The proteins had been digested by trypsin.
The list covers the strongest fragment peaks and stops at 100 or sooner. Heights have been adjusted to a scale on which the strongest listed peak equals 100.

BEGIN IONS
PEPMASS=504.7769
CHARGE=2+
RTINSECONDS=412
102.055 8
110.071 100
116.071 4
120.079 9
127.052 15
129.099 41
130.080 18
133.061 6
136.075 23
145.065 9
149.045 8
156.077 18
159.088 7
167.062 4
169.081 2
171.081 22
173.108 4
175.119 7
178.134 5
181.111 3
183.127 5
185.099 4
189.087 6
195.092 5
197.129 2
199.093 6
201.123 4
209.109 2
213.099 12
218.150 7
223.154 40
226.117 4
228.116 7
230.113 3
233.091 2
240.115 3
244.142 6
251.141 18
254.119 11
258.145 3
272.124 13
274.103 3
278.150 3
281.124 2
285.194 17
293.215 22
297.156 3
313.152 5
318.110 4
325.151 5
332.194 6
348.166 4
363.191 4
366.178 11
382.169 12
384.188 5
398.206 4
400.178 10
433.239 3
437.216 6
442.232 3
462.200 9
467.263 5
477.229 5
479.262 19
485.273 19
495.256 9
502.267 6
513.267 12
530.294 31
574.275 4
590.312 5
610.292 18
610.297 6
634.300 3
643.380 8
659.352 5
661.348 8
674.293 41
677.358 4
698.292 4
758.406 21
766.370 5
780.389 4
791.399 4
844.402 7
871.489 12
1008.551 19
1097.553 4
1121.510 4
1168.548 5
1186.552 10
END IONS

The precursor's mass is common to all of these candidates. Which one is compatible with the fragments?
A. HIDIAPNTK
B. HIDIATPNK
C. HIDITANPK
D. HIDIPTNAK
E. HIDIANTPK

D, i.e. HIDIPTNAK.

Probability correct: 99%
Fragment ions:
110.07	immonium H
201.12	y2-17
218.15	y2
223.15	a2
313.15	PTN internal
332.19	y3
348.17	b3-18
366.18	b3
384.19	PTNA internal
433.24	y4
479.26	b4
513.27	y5-17
530.29	y5
643.38	y6
659.35	b6-18
677.36	b6
758.41	y7
791.40	b7
871.49	y8
1008.55	prec